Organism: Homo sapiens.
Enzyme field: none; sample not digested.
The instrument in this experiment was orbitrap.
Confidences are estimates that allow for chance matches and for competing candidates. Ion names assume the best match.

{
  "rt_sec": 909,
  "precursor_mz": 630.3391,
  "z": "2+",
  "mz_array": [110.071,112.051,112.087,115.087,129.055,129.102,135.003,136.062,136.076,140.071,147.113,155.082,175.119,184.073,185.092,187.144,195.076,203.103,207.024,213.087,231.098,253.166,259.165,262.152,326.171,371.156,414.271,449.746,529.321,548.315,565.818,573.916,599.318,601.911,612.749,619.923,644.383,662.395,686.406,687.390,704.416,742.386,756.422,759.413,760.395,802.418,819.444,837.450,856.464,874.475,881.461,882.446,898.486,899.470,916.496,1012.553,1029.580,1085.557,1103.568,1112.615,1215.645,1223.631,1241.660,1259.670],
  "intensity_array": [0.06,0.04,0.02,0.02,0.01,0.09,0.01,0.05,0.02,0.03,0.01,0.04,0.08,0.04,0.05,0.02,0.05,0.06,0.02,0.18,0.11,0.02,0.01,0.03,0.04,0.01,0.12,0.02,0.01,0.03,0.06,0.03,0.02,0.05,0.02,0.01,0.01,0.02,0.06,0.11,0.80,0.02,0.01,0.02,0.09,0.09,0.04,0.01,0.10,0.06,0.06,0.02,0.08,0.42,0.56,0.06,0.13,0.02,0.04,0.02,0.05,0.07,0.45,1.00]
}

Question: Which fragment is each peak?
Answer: y1 (175.119); y2 (262.152); y6 (704.416); y7 (819.444); y8 (916.496); y9 (1029.580); y10(2+) (565.818); b2 (231.098); b10 (1085.557); y4-NH3 (529.321); y6-H2O (686.406); y6-NH3 (687.390); y7-NH3 (802.418); y8-H2O (898.486); y8-NH3 (899.470); y8-H2O(2+) (449.746); y9-NH3 (1012.553); y10-H2O (1112.615); b2-H2O (213.087); b3-H2O (326.171); a2 (203.103); precursor (1259.670); internal PDGT (371.156); imm(R-NH3) (112.087)

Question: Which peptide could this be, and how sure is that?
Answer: {"ETLPDGTKRSR": "99%"}

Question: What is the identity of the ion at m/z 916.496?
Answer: The ion observed at m/z 916.496 is y8. It represents the last 8 residues (PDGTKRSR), charge 1+.

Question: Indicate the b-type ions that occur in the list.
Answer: b2 and b10.